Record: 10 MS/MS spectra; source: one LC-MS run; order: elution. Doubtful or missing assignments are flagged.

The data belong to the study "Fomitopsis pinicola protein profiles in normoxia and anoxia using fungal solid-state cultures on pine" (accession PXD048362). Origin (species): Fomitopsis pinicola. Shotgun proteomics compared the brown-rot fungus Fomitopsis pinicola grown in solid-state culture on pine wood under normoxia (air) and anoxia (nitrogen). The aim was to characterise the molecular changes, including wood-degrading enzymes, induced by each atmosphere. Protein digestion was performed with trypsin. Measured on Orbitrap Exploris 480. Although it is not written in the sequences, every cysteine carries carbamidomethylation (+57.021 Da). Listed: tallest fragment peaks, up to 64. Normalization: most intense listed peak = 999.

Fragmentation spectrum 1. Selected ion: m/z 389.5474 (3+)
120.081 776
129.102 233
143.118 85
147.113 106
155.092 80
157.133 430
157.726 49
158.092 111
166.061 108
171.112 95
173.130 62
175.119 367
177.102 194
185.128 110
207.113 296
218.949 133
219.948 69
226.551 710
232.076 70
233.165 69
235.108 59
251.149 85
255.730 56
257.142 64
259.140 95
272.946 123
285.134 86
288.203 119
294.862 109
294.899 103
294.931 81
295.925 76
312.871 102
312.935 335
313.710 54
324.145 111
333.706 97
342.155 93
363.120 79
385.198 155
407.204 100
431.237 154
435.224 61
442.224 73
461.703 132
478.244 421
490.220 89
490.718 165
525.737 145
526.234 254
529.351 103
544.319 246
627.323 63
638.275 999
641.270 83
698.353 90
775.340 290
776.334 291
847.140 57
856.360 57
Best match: LGLGQASHDIR
Reliability: 0.90
Modifications: none
Elemental formula: C49H83N17O16
Residues whose order the peaks leave open: L1-G2, G4-Q5, S7-D9
Peaks accounted for: 175.119 y1, 288.203 y2, 158.092 y1-17, 171.112 b2, 698.353 y6, 143.118 a2, 442.224 y8^2+, 627.323 y5
Probably co-isolated: LAGFHCAMTR, charge 3, m/z 388.52; its peaks: 185.128 b2, 407.204 y3, 478.244 y4, 638.275 y5, 775.340 y6

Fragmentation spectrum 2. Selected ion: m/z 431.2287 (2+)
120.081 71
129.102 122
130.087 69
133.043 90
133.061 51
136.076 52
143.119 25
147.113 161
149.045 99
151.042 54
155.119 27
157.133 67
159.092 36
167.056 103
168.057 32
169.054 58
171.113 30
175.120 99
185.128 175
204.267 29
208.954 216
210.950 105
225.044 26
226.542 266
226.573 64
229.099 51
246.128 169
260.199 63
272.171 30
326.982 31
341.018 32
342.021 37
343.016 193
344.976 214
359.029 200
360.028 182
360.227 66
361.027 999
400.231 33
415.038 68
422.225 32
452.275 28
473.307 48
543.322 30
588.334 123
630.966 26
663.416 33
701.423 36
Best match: CLDIGGVK
Reliability: 0.99
Modifications: only the fixed ones
Elemental formula: C36H64N10O12S
Residues whose order the peaks leave open: G5-V7
Peaks accounted for: 246.128 a2, 147.113 y1, 588.334 y6, 129.102 y1-18, 133.043 a1, 130.087 y1-17, 360.227 y4, 473.307 y5, 701.423 y7, 422.225 prec-18^2+

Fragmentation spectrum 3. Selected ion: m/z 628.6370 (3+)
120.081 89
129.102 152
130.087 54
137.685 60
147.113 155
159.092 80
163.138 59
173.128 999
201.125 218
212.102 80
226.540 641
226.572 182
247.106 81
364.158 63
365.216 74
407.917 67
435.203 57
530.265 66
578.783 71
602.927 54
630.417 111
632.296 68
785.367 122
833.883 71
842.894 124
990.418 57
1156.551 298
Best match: SLGGPMNAPHEEAVEFAK
Reliability: 0.90
Modifications: none
Elemental formula: C82H126N22O27S
Residues whose order the peaks leave open: S1-L2, P5-A8, H10-E15
Peaks accounted for: 173.128 a2, 1156.551 y10, 201.125 b2, 147.113 y1, 129.102 y1-18, 785.367 y14^2+, 120.081 imm. F, 212.102 internal GGP, 365.216 y3, 833.883 b16^2+, 578.783 y10^2+, 530.265 y9^2+, 364.158 internal PHE, 130.087 y1-17

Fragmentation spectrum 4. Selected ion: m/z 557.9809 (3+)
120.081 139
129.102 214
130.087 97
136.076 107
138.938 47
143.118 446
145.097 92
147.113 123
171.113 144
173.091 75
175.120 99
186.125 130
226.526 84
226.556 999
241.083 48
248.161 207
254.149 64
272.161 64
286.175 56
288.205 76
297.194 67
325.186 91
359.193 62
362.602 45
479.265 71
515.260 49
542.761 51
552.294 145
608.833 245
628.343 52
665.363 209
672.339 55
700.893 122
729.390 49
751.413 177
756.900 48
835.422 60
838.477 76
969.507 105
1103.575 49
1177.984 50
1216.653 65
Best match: GLTAILVERGEGVETK
Reliability: 0.90
Modifications: none
Elemental formula: C72H126N20O25
Residues whose order the peaks leave open: G1-L2, A4-I5, V7-E14
Peaks accounted for: 143.118 a2, 608.833 y11^2+, 129.102 y1-18, 248.161 y2, 751.413 y14^2+, 552.294 y10^2+, 171.113 b2, 147.113 y1, 700.893 y13^2+, 130.087 y1-17, 145.097 internal TA-28, 325.186 b4-18, 173.091 internal TA, 1216.653 y11, 272.161 b3, 254.149 b3-18, 359.193 y3-18, 286.175 internal LTA, 1103.575 y10

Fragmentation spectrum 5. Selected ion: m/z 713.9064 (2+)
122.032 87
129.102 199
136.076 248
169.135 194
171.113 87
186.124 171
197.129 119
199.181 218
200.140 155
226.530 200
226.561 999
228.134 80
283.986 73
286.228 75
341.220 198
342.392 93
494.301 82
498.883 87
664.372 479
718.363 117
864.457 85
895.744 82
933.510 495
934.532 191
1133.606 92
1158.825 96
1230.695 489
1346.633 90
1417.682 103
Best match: VPPSLPSGQYLIR
Reliability: 0.90
Modifications: none
Elemental formula: C66H107N17O18
Residues whose order the peaks leave open: P3-L5, P6-R13
Peaks accounted for: 933.510 y8, 1230.695 y11, 664.372 y12^2+, 136.076 imm. Y, 169.135 a2, 197.129 b2, 494.301 b5

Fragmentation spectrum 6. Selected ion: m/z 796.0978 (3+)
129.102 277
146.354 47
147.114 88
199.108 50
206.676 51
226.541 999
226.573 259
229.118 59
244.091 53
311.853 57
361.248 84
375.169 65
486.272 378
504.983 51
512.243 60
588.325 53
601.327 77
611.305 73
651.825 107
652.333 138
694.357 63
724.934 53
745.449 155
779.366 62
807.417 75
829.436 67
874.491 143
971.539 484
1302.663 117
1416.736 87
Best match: MKDVLKTEELDIPEGVEVTIK
Reliability: 0.45
Close rivals: MKDVIKTEELDIPEGVEVTIK [0.45]
Peaks accounted for for the first candidate: 971.539 y9, 486.272 y9^2+, 129.102 y1-18, 745.449 y7, 874.491 y8, 652.333 b11^2+ iso1, 1302.663 b11, 651.825 b11^2+, 147.114 y1, 361.248 y3, 611.305 internal PEGVEV, 375.169 b3

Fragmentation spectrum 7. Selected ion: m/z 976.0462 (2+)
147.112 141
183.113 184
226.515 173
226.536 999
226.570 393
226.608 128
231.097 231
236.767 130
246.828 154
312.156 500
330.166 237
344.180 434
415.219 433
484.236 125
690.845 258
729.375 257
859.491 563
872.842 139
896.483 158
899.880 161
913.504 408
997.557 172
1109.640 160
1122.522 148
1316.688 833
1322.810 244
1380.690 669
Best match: (ac)-STIASQVILHPTVSQSLK
Reliability: 0.90
Modifications: acetylation on the N-terminus
Elemental formula: C86H147N23O28
Residues whose order the peaks leave open: S1-T2, S5-V7, L9-H10, P11-L17
Peaks accounted for: 859.491 y8, 344.180 b3, 415.219 b4, 729.375 b7, 231.097 b2, 1109.640 y10, 147.112 y1, 484.236 b5-18

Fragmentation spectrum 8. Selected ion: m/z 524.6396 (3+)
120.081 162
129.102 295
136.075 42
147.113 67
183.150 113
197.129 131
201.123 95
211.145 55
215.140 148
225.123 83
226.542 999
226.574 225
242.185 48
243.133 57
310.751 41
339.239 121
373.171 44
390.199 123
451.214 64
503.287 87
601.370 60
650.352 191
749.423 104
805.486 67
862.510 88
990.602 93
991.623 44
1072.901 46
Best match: ELEPLKIVFLNEK
Reliability: 0.99
Modifications: none
Elemental formula: C74H122N16O21
Residues whose order the peaks leave open: E1-L2, E3-L5, N11-E12
Peaks accounted for: 129.102 y1-18, 650.352 y5, 120.081 imm. F, 215.140 a2, 390.199 y3, 339.239 internal PLK, 749.423 y6, 990.602 y8, 862.510 y7, 503.287 y4, 225.123 b2-18, 147.113 y1, 805.486 b7-18, 451.214 b4-18, 243.133 b2, 373.171 y3-17

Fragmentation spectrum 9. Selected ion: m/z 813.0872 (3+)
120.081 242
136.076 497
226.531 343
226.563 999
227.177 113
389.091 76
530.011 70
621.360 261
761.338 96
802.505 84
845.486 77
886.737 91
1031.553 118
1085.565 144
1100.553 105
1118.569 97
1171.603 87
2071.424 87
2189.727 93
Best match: TRPLYLTGESYAGMYIPYITK
Reliability: 0.90
Modifications: none
Elemental formula: C114H173N25O32S
Residues whose order the peaks leave open: T1-T7, G8-E9, Y11-A12, G13-I16, P17-K21
Peaks accounted for: 136.076 imm. Y, 621.360 y5, 1085.565 y9, 1031.553 b9, 1118.569 b10, 845.486 b7

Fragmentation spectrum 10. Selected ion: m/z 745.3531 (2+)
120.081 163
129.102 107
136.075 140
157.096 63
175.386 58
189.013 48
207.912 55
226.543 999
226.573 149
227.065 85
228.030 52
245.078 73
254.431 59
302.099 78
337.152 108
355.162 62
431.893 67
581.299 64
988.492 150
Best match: EDGVTPYFTFWK
Reliability: 0.90
Modifications: none
Elemental formula: C73H96N14O20
Residues whose order the peaks leave open: E1-D2, V4-T5, P6-F8, T9-K12
Peaks accounted for: 120.081 imm. F, 988.492 y7, 136.075 imm. Y, 129.102 y1-18, 227.065 b2-18, 302.099 b3, 245.078 b2, 581.299 y4